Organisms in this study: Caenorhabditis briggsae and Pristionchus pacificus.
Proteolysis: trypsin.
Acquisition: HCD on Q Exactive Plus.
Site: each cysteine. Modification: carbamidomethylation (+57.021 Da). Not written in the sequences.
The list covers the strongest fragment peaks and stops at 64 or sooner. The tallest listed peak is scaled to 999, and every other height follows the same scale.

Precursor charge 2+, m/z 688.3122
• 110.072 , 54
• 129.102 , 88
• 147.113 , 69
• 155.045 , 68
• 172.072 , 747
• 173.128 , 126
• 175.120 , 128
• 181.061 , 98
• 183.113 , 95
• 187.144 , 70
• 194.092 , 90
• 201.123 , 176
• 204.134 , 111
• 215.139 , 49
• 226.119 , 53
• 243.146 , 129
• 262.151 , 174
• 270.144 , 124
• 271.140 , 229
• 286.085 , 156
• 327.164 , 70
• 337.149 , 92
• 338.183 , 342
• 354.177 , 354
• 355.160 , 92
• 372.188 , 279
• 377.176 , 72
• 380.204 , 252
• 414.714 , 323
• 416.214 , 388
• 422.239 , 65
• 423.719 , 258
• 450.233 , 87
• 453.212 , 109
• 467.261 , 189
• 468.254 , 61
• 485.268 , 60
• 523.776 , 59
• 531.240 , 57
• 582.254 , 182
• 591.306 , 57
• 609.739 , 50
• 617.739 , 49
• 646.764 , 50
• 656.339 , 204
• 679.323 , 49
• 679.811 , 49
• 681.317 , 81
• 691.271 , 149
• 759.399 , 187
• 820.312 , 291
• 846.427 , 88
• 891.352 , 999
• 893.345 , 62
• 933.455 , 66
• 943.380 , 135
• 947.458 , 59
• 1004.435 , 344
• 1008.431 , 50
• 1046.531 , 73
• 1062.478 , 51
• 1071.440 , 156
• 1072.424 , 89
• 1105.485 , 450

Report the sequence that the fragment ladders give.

The precursor ion (m/z 688.3122, charge 2+) has a neutral mass of 1374.610 Da.

From the C-terminus, the y series, with water plus one proton (19.018) as its origin:
y1 147.113: +128.095 = K
y2 204.134: +57.021 = G
y4 416.214: +212.080 = a gap that could be D + P
y5 531.240: +115.026 = D
y6 691.271: +160.031 = C(+57.02)
y7 820.312: +129.041 = E
y8 891.352: +71.040 = A
y9 1004.435: +113.083 = L/I
y10 1105.485: +101.050 = T
Difference between MH+ and the last y ion: 270.13 = a gap that could be N + R

The b series is read from the N-terminus and starts from a proton (1.007):
b2 172.072: +171.065 = a gap that could be G + N
b3 271.140: +99.068 = V
b4 372.188: +101.048 = T
b5 485.268: +113.080 = L/I

So far the sequence reads <171.065>VTLAECD<212.080>GK, with masses in place of the unread parts. Each L may be isoleucine.

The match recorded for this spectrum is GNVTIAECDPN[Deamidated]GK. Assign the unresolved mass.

171.065 = GN (calculated 171.064)
212.080 = PN[Deamidated] (calculated 212.080)
Total: 1374.609 Da calculated, 1374.610 Da from the precursor.

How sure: probable
Matched peaks:
y1-H2O 129.102
y1 147.113
b2-NH3 155.045
b2 172.072
VT-CO internal 173.128
VT-H2O internal 183.113
TI-CO internal 187.144
VT internal 201.123
y2 204.134
TI internal 215.139
a3 243.146
b3 271.140
b4-H2O 354.177
b4-NH3 355.160
b4 372.188
y4 416.214
b5-H2O 467.261
b5 485.268
y5 531.240
y6 691.271
y7 820.312
y8 891.352
b9-NH3 943.380
y9 1004.435
y10 1105.485